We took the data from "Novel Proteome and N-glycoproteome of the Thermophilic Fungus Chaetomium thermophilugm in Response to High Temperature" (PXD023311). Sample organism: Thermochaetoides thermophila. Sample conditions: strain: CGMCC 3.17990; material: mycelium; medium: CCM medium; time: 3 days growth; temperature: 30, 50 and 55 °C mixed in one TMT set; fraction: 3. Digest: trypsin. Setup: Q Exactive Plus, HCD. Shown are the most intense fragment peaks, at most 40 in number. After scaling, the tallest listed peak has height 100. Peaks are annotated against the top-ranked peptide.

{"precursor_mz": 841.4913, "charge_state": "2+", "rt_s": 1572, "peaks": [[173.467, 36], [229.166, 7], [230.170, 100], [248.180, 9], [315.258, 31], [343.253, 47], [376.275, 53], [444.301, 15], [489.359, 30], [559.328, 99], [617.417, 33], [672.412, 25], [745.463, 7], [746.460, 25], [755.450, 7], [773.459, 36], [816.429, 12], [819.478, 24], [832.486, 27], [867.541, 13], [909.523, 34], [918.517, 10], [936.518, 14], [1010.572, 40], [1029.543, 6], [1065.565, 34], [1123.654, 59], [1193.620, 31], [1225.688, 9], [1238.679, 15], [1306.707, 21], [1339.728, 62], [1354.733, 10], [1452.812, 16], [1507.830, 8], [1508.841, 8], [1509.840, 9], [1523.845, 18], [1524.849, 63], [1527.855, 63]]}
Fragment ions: 376.275 is y1 | 489.359 is y2 | 617.417 is y3 | 746.460 is y4 | 909.523 is y5 | 1010.572 is y6 | 1123.654 is y7 | 1238.679 is y8 | 1339.728 is y9 | 343.253 is b1 | 444.301 is b2 | 559.328 is b3 | 672.412 is b4 | 773.459 is b5 | 936.518 is b6 | 1065.565 is b7 | 1193.620 is b8 | 1306.707 is b9 | 755.450 is b5-H2O | 918.517 is b6-H2O | 315.258 is a1 | 745.463 is a5 | 832.486 is precursor-H2O^2+ | 230.170 is whole tag
First choice: [TMT6plex]-ITDLTYEQLK[TMT6plex]
Confidence: confident, 99%
Other candidates: n/a
Mods: a TMT 6/10/11-plex tag on the N-terminus and a TMT 6/10/11-plex tag on K10 | Molecular formula: C71[13C]8H130N14[15N]2O23 | Calculated monoisotopic mass: 1680.9704 Da | Protein match: Presequence protease, mitochondrial (CTHT_0066280, G0SGG8) | Position in protein: 228-237 | Taxon: Chaetomium thermophilum | Residues the ladder does not order: none
Further peaks fit a co-eluting peptide: [TMT6plex]-VEGSVDNVIGLPVR, charge 2, m/z 841.99; its peaks: 816.429 is b6 | 867.541 is y8 | 1029.543 is b8 | 1225.688 is y12 | 1354.733 is y13 | 1508.841 is b13